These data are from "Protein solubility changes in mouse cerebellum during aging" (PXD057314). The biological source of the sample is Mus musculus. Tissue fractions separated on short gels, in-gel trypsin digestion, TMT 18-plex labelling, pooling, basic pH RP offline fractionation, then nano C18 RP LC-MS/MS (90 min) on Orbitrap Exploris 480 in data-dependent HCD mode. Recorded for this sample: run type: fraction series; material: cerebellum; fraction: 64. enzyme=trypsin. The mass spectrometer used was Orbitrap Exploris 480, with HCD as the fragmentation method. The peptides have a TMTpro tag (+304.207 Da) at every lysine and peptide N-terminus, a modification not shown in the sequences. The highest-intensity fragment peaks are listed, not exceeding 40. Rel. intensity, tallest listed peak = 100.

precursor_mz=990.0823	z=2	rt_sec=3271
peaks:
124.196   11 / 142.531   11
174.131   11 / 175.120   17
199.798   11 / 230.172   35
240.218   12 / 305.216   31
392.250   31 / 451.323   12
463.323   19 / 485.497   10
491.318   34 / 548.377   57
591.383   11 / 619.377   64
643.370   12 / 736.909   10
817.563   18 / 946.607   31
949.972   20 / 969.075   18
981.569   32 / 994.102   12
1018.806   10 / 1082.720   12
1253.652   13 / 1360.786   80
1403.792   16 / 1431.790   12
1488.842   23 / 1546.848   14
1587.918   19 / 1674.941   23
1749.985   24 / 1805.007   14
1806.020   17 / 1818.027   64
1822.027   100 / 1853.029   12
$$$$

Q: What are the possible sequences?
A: SVQPTSEERIPK, 99%

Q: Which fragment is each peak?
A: 305.216 intact tag | 392.250 b1 | 451.323 y1 | 463.323 a2 | 491.318 b2 | 548.377 y2 | 591.383 a3 | 619.377 b3 | 817.563 y4 | 946.607 y5 | 981.569 p-NH3^2 | 1360.786 y9 | 1403.792 a10 | 1431.790 b10 | 1488.842 y10 | 1587.918 y11

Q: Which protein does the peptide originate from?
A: Septin-9 (Septin9, Q80UG5), residues 325 to 336.

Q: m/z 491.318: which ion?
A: The peak at m/z 491.318 is the ion b2, which here means the first 2 residues (SV), charge 1+.

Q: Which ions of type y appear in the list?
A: y1, y2, y4, y5, y9, y10 and y11.

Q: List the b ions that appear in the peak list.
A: b1, b2, b3 and b10.